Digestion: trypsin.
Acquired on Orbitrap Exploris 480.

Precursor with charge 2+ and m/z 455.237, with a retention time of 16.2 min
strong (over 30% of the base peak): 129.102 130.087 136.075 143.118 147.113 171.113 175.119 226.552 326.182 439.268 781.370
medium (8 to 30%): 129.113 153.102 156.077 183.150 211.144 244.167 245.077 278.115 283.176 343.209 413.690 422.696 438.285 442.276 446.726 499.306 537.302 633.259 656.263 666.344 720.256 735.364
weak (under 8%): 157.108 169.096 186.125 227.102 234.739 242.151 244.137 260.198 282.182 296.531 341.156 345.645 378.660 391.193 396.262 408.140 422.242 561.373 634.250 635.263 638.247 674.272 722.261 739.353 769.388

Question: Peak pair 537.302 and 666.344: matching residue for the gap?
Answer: The peaks are 129.042 apart, matching glutamate (E) with residue mass 129.043.

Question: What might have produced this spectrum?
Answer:
- KDEYNLK, 0.98

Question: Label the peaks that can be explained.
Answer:
129.102	y1-H2O
130.087	y1-NH3
136.075	imm(Y)
147.113	y1
227.102	b2-NH3
260.198	y2
391.193	y6++
408.140	DEY internal
446.726	prec-NH3++
537.302	y4
633.259	b5-NH3
666.344	y5
781.370	y6